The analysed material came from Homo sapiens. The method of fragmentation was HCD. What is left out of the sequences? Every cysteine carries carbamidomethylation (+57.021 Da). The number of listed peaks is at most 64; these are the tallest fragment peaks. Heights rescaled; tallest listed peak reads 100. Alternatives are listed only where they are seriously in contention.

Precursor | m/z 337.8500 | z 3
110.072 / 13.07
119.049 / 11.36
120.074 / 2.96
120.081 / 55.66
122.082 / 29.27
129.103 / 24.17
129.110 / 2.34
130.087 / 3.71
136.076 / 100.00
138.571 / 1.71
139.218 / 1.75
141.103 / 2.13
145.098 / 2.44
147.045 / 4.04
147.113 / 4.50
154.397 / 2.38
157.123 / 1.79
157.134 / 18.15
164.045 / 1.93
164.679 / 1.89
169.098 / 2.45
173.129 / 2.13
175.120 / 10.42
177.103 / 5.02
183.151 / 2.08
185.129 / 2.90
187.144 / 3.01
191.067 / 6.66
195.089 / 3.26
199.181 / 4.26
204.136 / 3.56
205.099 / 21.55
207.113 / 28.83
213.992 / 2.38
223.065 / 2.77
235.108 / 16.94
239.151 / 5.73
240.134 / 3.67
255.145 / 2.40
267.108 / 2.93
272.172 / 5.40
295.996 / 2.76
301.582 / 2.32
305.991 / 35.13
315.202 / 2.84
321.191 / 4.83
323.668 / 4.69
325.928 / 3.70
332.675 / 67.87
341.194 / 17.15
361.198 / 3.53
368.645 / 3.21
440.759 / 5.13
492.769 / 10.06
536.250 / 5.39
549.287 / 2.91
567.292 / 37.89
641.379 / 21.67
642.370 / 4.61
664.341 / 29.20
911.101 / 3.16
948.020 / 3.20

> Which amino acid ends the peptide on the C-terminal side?
Lysine, written K.

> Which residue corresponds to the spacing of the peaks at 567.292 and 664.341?
Observed 97.049, residue mass 97.053, matched to proline (P).

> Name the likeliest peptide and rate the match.
* YAIPPEHGK | 99%

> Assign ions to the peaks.
m/z 136.076: immonium Y
m/z 332.675: y6++
m/z 567.292: y5
m/z 664.341: y6
m/z 207.113: a2
m/z 129.103: y1-H2O
m/z 157.134: internal AI-CO
m/z 341.194: y3
m/z 235.108: b2
m/z 110.072: immonium H
m/z 323.668: y6-H2O++
m/z 147.113: y1
m/z 130.087: y1-NH3
m/z 204.136: y2
m/z 195.089: internal HG
m/z 267.108: internal EH
m/z 549.287: y5-H2O
m/z 185.129: internal AI